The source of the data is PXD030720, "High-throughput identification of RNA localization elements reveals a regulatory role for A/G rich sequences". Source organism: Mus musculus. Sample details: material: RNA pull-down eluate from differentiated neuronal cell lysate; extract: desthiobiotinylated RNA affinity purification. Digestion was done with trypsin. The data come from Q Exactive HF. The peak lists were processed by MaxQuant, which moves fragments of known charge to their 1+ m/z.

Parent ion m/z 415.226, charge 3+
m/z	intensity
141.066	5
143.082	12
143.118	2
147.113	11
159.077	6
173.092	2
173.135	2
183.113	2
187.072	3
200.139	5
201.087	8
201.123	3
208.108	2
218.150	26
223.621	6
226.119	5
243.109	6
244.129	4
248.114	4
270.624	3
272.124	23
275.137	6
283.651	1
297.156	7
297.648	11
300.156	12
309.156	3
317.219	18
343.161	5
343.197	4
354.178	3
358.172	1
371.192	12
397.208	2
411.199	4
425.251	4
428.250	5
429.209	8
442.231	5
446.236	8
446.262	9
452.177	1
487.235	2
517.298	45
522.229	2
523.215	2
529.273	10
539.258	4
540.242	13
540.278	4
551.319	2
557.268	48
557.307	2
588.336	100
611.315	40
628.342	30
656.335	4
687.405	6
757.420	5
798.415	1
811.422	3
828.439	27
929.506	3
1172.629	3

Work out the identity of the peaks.
147.113 (y1 +K), 218.150 (y2 +A), 317.219 (y3 +V), 446.262 (y4 +E), 517.298 (y5 +A), 588.336 (y6 +A), 687.405 (y7 +V), 929.506 (y9 +NQ), 1172.629 (y11 +DK), 187.072 (b2 +AD), 429.209 (b4 +KN), 557.268 (b5 +Q), 656.335 (b6 +V), 798.415 (b8 +AA), 200.139 (y2-H2O), 201.123 (y2-NH3), 428.250 (y4-H2O), 297.156 (b3-H2O), 411.199 (b4-H2O), 539.258 (b5-H2O), 540.242 (b5-NH3), 270.624 (b5-NH3 2+), 540.278 (b11-H2O 2+), 159.077 (a2), 529.273 (a5), 628.342 (a6), 143.082 (int AA), 173.092 (int AE-CO), 201.087 (int AE), 243.109 (int NQ), 244.129 (int DK), 272.124 (int AAE), 300.156 (int AEV), 358.172 (int DKN), 371.192 (int VAAE)

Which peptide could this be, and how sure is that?
ADKNQVAAEVAK
Estimated confidence: 99%
Alternative assignments: n/a

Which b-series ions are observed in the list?
b2, b4, b5, b6 and b8.

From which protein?
Methionine--tRNA ligase, cytoplasmic (Mars1, Q68FL6), residues 866 to 877.